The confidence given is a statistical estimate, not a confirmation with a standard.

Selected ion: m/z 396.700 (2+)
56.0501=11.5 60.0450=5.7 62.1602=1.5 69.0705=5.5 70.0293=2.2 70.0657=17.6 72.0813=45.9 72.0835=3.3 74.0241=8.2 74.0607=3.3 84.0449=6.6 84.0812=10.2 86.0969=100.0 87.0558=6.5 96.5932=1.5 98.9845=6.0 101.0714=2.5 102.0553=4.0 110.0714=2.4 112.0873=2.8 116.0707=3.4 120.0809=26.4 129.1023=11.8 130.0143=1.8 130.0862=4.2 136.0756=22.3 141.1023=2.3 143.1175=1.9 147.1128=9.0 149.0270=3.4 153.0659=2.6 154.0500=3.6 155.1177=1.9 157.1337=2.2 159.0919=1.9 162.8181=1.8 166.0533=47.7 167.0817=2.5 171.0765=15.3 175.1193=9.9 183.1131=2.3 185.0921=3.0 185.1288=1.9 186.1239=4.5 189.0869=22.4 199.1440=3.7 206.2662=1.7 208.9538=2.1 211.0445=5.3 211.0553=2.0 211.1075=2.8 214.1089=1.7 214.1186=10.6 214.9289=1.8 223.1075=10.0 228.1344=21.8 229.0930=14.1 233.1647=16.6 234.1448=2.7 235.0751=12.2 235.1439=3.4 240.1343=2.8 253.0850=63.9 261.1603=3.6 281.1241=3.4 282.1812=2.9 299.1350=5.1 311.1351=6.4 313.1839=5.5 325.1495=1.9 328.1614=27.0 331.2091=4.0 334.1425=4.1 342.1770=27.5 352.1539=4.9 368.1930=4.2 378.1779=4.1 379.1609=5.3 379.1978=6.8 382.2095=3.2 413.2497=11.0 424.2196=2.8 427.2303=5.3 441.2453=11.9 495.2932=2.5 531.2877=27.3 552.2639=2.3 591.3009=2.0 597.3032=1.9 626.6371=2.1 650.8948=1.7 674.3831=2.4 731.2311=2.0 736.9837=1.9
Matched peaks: 166.0533 = y1+, 253.0850 = y2+, 352.1539 = y3+, 228.1344 = b2+, 342.1770 = b3+, 441.2453 = b4+, 102.0553 = y1-CH4SO+, 189.0869 = y2-CH4SO+, 235.0751 = y2-H2O+, 334.1425 = y3-H2O+, 211.1075 = b2-NH3+, 325.1495 = b3-NH3+, 424.2196 = b4-NH3+, 413.2497 = a4+, 186.1239 = int. NV-CO, 199.1440 = int. VV, 214.1186 = int. NV, 229.0930 = int. NN, 328.1614 = int. NNV, 427.2303 = int. NNVV, 60.0450 = S immonium, 72.0813 = V immonium, 86.0969 = L/I immonium, 87.0558 = N immonium
Best match: INNVVSM(ox), 98%
Modifications: oxidation on M7
Matched intensity: 55%
Cleavages seen: 5 of 6
Protein: Uncharacterized protein (NVIE_016740, A0A060HS03)
Location: 558-564
Species: Nitrososphaera viennensis
Precursor neutral mass: 791.385 Da
Termini: one end was not made by the enzyme

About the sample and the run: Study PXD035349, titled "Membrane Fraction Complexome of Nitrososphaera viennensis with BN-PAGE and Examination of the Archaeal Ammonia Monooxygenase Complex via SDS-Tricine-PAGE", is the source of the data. In terms of species, the sample is from Nitrososphaera viennensis EN76. Sample conditions: strain: EN76; material: membrane fraction; medium: freshwater medium with ammonium chloride and pyruvate; setting: continuous bioreactor culture; extract: n-dodecyl-beta-D-maltoside solubilised membrane proteins, gel bands. The proteins underwent trypsin digestion. The instrument in this experiment was Q Exactive HF. Multiply charged fragments may be listed at their singly charged m/z, since the data were charge-deconvoluted.